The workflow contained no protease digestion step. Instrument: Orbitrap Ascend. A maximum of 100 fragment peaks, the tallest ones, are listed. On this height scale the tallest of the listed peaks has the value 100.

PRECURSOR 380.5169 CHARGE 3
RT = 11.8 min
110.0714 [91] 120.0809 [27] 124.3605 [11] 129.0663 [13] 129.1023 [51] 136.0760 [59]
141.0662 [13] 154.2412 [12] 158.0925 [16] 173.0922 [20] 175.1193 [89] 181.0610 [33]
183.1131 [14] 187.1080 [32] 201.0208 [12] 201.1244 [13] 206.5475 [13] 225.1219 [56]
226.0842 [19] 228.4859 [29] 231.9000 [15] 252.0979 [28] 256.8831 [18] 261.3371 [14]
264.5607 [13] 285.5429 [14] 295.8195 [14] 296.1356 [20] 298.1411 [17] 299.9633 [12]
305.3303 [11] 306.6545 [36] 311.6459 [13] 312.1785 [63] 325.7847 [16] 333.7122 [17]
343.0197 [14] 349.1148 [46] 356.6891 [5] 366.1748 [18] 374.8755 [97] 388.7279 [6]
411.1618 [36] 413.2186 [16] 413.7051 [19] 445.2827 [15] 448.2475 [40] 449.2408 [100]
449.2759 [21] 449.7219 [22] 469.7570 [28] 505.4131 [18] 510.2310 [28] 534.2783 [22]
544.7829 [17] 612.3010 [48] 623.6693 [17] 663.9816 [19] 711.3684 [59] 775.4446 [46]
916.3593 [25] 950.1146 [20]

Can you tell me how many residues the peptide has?
Residue count: 9.

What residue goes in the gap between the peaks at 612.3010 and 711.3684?
Observed difference: 99.0674. Matching residue: valine (V). Residue mass: 99.0684.

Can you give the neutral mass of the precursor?
Subtract 1.00728 from the m/z and multiply the result by 3: 1138.529 Da.

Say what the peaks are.
imm. H (110.0714); imm. Y (136.0760); y1-NH3 (158.0925); y1 (175.1193); y3²⁺ (225.1219); b2-NH3 (226.0842); b3-H2O (296.1356); y4-NH3²⁺ (298.1411); y4²⁺ (306.6545); y2 (312.1785); b4-H2O (411.1618); y6²⁺ (413.7051); y3 (449.2408); b5-H2O (510.2310); y4 (612.3010); y5 (711.3684)

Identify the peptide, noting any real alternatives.
QNADVYHHR
Assignment confidence: very high

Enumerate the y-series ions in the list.
y1, y2, y3, y4, y5 and y6.

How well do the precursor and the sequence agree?
Calculated m/z 380.5162 implies an error of +1.8 ppm.